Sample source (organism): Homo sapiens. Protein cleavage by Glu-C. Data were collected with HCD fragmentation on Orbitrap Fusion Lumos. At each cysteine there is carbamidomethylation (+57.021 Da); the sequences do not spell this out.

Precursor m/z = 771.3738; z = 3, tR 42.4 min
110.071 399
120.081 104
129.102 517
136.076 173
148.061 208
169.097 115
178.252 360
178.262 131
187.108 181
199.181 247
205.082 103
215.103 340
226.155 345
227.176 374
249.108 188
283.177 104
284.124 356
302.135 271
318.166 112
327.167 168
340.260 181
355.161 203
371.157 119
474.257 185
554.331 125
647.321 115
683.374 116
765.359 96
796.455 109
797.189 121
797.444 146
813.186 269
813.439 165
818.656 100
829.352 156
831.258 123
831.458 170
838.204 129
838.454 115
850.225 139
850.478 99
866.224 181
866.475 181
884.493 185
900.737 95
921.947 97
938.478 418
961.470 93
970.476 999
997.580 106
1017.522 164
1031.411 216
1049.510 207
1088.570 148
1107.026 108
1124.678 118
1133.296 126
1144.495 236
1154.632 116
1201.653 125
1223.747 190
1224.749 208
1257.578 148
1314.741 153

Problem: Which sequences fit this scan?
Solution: VDSAPGTDLAKILSDM[+15.9949]RSQYE (0.99)

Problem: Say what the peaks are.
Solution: {"y1": 148.06, "y6": 829.35, "y8": 1031.41, "y9": 1144.50, "y10": 1257.58, "y16^2+": 921.95, "y17^2+": 970.48, "y19^2+": 1049.51, "y20^2+": 1107.03, "b2": 215.10, "b3": 302.14, "y17-CH4SO^2+": 938.48, "y17-H2O^2+": 961.47, "b3-H2O": 284.12, "b4-H2O": 355.16, "a2": 187.11, "internal APGT": 327.17, "internal DSAP": 371.16, "imm. Y": 136.08}

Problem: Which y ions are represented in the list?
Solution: y1, y6, y8, y9, y10, y16, y17, y19 and y20.

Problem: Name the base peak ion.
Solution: The identity of the m/z 970.476 peak is y17^2+: the last 17 residues (PGTDLAKILSDMRSQYE), charge 2+.